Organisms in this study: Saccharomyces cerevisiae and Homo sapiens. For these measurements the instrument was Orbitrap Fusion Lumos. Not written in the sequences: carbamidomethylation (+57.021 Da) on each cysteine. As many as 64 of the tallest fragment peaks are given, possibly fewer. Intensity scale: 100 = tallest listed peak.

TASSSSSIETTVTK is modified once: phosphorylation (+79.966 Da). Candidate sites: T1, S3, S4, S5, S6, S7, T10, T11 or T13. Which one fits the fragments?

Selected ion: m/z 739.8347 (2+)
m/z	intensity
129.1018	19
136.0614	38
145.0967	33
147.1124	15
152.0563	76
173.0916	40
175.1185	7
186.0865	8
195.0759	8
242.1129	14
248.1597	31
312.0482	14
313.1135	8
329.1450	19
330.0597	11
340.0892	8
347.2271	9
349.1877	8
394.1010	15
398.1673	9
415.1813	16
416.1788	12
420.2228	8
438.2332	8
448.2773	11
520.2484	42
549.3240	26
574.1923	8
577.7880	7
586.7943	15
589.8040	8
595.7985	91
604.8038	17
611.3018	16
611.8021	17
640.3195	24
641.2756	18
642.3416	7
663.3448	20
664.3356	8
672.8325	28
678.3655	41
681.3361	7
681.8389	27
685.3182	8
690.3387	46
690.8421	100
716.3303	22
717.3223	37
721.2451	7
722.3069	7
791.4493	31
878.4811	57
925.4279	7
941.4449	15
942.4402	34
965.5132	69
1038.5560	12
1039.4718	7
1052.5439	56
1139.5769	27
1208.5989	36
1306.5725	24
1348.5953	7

A fit to b3 at 340.0892 and y11 at 1139.5769 is obtained with S3 and not with S4. b2 at 173.0916 and y12 at 1306.5725 can be matched with the modification on S3, but not with it on T1. The modification must be on S3, not on S5, to fit b3 at 340.0892, y10 at 1052.5439 and y11 at 1139.5769. The peptide is TAS[+79.9663]SSSSIETTVTK; the site is S3.

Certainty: high
Ions assigned: y1 = 147.1124, y2 = 248.1597, y3 = 347.2271, y4 = 448.2773, y5 = 549.3240, y6 = 678.3655, y7 = 791.4493, y8 = 878.4811, y9 = 965.5132, y10 = 1052.5439, y11 = 1139.5769, y12 = 1306.5725, b2 = 173.0916, b3 = 340.0892, y1-18 = 129.1018, y12-98 = 1208.5989, y12-98^2+ = 604.8038, y13-98^2+ = 640.3195, b3-98 = 242.1129, b4-98 = 329.1450, b5-98 = 416.1788, a2 = 145.0967, prec-98^2+ = 690.8421